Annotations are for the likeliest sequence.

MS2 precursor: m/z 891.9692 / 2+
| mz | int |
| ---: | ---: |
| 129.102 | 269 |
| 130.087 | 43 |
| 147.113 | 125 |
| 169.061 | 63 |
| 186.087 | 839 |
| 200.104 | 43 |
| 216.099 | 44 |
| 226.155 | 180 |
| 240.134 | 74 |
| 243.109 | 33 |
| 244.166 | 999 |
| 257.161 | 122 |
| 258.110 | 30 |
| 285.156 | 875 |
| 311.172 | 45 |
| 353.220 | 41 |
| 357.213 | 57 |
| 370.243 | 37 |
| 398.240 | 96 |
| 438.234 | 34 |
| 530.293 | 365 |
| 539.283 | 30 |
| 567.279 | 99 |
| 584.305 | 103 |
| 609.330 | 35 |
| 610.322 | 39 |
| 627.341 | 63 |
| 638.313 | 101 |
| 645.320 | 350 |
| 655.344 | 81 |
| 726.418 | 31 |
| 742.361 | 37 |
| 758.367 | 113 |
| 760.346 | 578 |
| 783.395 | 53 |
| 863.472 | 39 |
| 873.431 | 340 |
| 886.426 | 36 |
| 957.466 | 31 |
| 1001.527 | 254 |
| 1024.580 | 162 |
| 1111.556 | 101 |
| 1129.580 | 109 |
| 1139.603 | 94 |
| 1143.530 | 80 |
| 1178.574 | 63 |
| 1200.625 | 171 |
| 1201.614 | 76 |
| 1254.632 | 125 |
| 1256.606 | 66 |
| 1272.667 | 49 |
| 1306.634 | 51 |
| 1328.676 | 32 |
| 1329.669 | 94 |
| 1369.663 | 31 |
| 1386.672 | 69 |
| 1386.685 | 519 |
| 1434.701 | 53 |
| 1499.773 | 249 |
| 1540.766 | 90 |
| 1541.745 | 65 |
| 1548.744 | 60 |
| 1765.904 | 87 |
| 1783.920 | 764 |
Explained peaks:
129.10 → y1-18
130.09 → y1-17
147.11 → y1
169.06 → b2-17
186.09 → b2
200.10 → internal AQ
216.10 → internal SQ
226.16 → y2-18
244.17 → y2
257.16 → a3
258.11 → internal GEA
285.16 → b3
370.24 → a4
398.24 → b4
438.23 → b5-17
530.29 → y5
567.28 → b6-17
584.31 → b6
638.31 → b7-17
645.32 → y6
655.34 → b7
783.40 → b8
1024.58 → b10
1328.68 → y12
Peptide call: ANVLGEAQKLNDSQAPK - 0.99
PTMs: none | Formula: C75H127N23O27 | Calculated monoisotopic mass: 1781.9272 Da | Matched intensity: 51% | Measured neutral mass: 1781.924 Da | Termini: one end was not made by the enzyme

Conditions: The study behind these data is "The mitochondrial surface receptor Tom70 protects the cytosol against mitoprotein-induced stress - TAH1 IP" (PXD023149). Organism: Saccharomyces cerevisiae. Experimental condition: material: cell lysate; extract: GFP-Trap immunoprecipitate. Protease: trypsin. Run on Q Exactive HF. The software merged each recognised isotope cluster into one peak at charge 1.